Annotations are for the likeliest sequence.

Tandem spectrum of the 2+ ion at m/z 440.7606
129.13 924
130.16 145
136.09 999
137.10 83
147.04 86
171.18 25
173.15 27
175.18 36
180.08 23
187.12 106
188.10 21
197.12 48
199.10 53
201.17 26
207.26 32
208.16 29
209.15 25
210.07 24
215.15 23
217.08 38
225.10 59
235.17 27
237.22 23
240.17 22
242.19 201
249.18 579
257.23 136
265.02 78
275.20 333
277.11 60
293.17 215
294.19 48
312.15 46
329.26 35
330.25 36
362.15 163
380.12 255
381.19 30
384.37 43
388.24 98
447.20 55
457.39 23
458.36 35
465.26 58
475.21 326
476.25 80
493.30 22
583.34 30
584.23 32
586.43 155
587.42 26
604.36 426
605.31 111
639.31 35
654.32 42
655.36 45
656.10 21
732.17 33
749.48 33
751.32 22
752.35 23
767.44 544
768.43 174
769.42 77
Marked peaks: y1 = 147.04; y2 = 275.20; y3 = 388.24; y4 = 475.21; y5 = 604.36; y6 = 767.44; b2 = 277.11; b4 = 493.30; y1-H2O = 129.13; y2-H2O = 257.23; y6-H2O = 749.48; a2 = 249.18; imm Y = 136.09; y4 M+1 = 476.25; y5 M+1 = 605.31; y6 M+1 = 768.43
Peptide matches:
1. IYESLKK [near certain]
Molecular formula: C41H69N9O12 | Monoisotopic mass: 879.5066 Da | Precursor mass error: +0.1 ppm | Intensity explained: 64% | Bonds covered: 6 of 6 | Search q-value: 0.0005

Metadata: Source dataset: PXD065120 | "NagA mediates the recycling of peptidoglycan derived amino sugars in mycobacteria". Species of origin: Mycolicibacterium smegmatis. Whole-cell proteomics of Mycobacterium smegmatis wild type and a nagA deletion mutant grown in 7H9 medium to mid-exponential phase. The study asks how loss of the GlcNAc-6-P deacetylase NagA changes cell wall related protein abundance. Experimental condition: material: whole cells; medium: Middlebrook 7H9; time: mid-exponential phase (OD600 0.8); genotype: wild type. Protease used: trypsin. The instrument in this experiment was Orbitrap Fusion. Fragment tolerance: 0.5 m/z.